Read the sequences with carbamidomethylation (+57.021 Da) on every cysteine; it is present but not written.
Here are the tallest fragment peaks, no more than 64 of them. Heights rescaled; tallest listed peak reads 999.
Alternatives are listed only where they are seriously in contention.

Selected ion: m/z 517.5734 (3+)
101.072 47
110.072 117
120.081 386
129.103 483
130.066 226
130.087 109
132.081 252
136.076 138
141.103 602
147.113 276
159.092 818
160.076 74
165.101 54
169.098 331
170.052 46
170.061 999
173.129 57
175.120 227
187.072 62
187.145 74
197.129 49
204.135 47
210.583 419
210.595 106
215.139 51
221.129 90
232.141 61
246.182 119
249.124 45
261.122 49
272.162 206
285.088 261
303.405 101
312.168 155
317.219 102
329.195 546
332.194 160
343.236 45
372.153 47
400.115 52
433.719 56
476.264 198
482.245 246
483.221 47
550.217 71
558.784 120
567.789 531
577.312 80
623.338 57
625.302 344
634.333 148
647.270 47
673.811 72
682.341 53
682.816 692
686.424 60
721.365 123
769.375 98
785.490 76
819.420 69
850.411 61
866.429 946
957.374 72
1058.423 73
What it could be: {"WDDQRESGTFPGR": "near certain"}
Theoretical neutral mass: 1549.6910 Da
Cleavages seen: 11 of 12
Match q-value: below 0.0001
Observed mass: 1549.698 Da
Peak assignments: 175.120 y1, 232.141 y2, 329.195 y3, 165.101 y3++, 476.264 y4, 577.312 y5, 634.333 y6, 721.365 y7, 850.411 y8, 567.789 y10++, 625.302 y11++, 682.816 y12++, 312.168 y3-NH3, 558.784 y10-H2O++, 673.811 y12-H2O++, 957.374 b8-NH3, 1058.423 b9-NH3, 101.072 imm(Q), 120.081 imm(F), 159.092 imm(W)

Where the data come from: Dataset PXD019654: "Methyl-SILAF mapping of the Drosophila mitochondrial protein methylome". Origin (species): Drosophila melanogaster. Peptides were produced with trypsin as the protease. Fragmentation used: HCD.